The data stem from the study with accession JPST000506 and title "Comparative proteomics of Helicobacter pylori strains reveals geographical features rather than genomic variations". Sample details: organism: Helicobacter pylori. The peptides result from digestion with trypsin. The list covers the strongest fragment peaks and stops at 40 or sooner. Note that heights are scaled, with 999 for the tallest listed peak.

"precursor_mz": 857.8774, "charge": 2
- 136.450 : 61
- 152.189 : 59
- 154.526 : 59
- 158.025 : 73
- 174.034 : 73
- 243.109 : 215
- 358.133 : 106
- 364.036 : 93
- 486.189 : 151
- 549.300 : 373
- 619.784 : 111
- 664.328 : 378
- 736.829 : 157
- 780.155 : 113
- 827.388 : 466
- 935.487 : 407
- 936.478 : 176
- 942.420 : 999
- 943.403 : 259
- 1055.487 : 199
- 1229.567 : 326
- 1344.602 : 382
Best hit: GANQDSSIN(deam)YDSSSRL - very high, 99%
PTMs: deamidation on N9
Formula: C68H107N21O31
Calculated mass: 1713.7442 Da
Explained intensity: 72%
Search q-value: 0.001
Protein match: CopG family transcriptional regulator (EC547_02820, A0AB37V0A3)
Stretches of unproven order: G1-N3, S12-L16
Assigned peaks: 243.11 b3; 358.13 internal NQD; 486.19 b5; 549.30 y5; 664.33 y6; 736.83 y13^2; 827.39 y7; 942.42 y8; 1055.49 y9; 1229.57 y11; 1344.60 y12